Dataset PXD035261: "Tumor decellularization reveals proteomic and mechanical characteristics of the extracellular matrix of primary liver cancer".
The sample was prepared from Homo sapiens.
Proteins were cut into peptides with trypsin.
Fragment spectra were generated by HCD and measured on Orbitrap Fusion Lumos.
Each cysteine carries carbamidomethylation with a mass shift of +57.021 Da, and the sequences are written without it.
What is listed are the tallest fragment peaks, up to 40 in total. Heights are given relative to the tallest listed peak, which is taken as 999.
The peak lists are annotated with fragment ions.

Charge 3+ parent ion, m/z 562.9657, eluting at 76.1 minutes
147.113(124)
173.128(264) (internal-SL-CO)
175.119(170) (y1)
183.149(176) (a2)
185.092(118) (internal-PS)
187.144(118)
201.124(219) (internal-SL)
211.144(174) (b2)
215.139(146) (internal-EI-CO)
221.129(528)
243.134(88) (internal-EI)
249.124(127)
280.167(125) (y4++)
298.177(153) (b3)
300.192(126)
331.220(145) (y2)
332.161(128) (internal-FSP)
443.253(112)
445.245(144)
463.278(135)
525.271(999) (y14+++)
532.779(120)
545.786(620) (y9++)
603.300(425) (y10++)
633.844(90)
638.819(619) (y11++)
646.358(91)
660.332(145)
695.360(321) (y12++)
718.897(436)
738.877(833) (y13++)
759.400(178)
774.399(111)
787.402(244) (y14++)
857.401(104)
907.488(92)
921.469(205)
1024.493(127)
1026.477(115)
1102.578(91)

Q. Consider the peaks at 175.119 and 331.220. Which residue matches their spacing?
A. Between the peaks lies a gap of 156.101, matching arginine (R), for which the residue mass is 156.101.

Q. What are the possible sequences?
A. LPSLADFSPAEIN[Deamidated]RR (prob. 90%)